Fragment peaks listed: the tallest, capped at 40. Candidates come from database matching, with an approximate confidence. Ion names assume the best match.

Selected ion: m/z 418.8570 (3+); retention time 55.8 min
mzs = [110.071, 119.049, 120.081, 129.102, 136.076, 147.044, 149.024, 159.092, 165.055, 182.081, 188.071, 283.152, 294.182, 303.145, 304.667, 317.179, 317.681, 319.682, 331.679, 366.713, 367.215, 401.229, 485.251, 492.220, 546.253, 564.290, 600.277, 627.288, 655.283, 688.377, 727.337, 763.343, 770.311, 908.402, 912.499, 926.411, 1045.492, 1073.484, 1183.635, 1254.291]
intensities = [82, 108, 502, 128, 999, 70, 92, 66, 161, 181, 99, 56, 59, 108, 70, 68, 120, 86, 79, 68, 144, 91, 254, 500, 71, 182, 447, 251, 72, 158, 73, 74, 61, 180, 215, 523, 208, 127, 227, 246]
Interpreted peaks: 182.081 (y(1)), 485.251 (y(3)), 600.277 (y(4)), 763.343 (y(5)), 546.253 (y(8)^2), 492.220 (b(4)), 655.283 (b(5)), 770.311 (b(6)), 926.411 (b(7)), 1073.484 (b(8)), 303.145 (b(2)-NH3), 908.402 (b(7)-H2O), 627.288 (a(5)), 1045.492 (a(8)), 120.081 (Imm-F), 136.076 (Imm-Y)
First choice: YRGDYDRFY
Confidence in the match: near certain, 99%
Next best: n/a
Molecular formula: C58H75N15O17 | Error: +2.1 ppm | Matched intensity: 62% | Bonds covered: 6 of 8 | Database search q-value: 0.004 | Taxon: Homo sapiens | Measured neutral mass: 1253.549 Da

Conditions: The sample was prepared from Homo sapiens. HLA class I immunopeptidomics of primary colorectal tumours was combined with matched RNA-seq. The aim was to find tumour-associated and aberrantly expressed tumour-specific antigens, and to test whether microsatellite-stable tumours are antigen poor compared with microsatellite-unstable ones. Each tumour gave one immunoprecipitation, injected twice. Experimental condition: material: primary tumor tissue (colon); clinical group: colorectal adenocarcinoma; extract: HLA class I peptides (W6/32 immunoprecipitation). Take into account that no protease digestion was applied to these peptides. Recorded on Orbitrap Ascend.